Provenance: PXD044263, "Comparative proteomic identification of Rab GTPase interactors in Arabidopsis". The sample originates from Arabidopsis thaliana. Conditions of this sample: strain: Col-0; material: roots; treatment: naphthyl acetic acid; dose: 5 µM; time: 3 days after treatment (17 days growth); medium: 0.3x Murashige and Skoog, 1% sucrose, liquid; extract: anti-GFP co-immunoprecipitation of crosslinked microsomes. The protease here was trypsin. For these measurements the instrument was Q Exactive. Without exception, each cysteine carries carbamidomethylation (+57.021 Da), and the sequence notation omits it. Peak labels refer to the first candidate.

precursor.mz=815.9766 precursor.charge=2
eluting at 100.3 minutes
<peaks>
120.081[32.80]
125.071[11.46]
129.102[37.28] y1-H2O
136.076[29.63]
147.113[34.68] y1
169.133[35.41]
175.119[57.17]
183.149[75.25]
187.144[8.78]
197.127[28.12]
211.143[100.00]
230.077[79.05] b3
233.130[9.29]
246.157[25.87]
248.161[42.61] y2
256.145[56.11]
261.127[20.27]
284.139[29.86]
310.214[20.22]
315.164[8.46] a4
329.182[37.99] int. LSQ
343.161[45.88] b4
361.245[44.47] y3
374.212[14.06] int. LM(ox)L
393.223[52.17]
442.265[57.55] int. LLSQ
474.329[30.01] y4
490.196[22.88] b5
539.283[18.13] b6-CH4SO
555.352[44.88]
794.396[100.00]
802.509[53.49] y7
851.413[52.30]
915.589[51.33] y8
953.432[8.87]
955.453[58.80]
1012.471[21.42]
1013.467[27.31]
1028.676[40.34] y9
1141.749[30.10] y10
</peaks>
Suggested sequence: DGGLM(ox)LLLSQLLLTK
Match confidence: 0.99
Lower-ranked matches: none close
Modified residues: oxidation on M5 | Mass error: +0.7 ppm | Measured neutral mass: 1629.939 Da | Residues the ladder does not order: D1-G3, S9-L11